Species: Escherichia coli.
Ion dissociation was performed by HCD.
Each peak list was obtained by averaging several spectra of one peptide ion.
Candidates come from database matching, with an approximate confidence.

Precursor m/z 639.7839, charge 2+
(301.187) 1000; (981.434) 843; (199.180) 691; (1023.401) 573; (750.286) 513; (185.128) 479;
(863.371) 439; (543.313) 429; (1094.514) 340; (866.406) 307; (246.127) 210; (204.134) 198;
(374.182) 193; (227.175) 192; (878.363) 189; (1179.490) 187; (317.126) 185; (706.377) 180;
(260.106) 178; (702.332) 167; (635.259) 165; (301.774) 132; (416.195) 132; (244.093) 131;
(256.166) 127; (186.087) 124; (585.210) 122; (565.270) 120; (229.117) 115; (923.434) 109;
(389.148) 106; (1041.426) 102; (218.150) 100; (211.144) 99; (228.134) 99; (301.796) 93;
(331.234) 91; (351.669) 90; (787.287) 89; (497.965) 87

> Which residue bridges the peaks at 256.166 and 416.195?
The match is cysteine (C) with carbamidomethylation: gap 160.029, residue mass 160.031.

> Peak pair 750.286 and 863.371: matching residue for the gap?
The difference is 113.085, which corresponds to leucine or isoleucine (L/I), residue mass 113.084.

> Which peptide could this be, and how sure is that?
{"VGVC(+57.02)IDTC(+57.02)HAF": "99%"}

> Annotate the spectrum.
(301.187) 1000 n/a; (981.434) 843 n/a; (199.180) 691 n/a; (1023.401) 573 y8; (750.286) 513 y6; (185.128) 479 n/a;
(863.371) 439 y7; (543.313) 429 n/a; (1094.514) 340 n/a; (866.406) 307 n/a; (246.127) 210 n/a; (204.134) 198 n/a;
(374.182) 193 y3; (227.175) 192 n/a; (878.363) 189 n/a; (1179.490) 187 y10; (317.126) 185 internal GVC(+57.02); (706.377) 180 n/a;
(260.106) 178 n/a; (702.332) 167 n/a; (635.259) 165 y5; (301.774) 132 n/a; (416.195) 132 b4; (244.093) 131 n/a;
(256.166) 127 b3; (186.087) 124 n/a; (585.210) 122 n/a; (565.270) 120 n/a; (229.117) 115 n/a; (923.434) 109 n/a;
(389.148) 106 internal C(+57.02)ID; (1041.426) 102 n/a; (218.150) 100 n/a; (211.144) 99 n/a; (228.134) 99 n/a; (301.796) 93 n/a;
(331.234) 91 n/a; (351.669) 90 n/a; (787.287) 89 n/a; (497.965) 87 n/a

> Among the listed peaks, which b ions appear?
b3 and b4.